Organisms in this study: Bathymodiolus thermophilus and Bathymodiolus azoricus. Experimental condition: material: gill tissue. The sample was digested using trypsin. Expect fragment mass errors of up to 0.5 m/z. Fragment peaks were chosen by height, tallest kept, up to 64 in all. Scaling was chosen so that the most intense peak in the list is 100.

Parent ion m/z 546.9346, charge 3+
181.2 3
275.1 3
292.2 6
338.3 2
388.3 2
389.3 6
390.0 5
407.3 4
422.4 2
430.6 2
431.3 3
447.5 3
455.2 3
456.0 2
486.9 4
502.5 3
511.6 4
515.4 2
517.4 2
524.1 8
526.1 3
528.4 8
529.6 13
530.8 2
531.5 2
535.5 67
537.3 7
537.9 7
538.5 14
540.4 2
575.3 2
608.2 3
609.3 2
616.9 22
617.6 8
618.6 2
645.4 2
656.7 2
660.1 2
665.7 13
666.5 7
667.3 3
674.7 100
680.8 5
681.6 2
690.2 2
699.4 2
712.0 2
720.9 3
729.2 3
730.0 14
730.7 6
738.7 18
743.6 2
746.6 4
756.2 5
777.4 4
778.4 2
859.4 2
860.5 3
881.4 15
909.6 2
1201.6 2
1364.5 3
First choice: YQDWHYQTELKK
Probability: 99%
Close rivals: none close
Mods: none; Formula: C76H107N19O22; Theoretical neutral mass: 1637.7838 Da; Error: -1.1 ppm; Share of listed intensity explained: 42%; Backbone bonds with an ion: 9 of 11; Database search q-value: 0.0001; Order not shown by the fragments: E9-L10
Peak identities: 292.2 [b2] | 389.3 [b3-18] | 407.3 [b3] | 447.5 [b6(2+)] | 511.6 [b7(2+)] | 517.4 [y4] | 524.1 [y8(2+)] | 616.9 [y9(2+)] | 665.7 [y10-18(2+)] | 674.7 [y10(2+)] | 738.7 [y11(2+)] | 746.6 [y6] | 909.6 [y7] | 1364.5 [b10]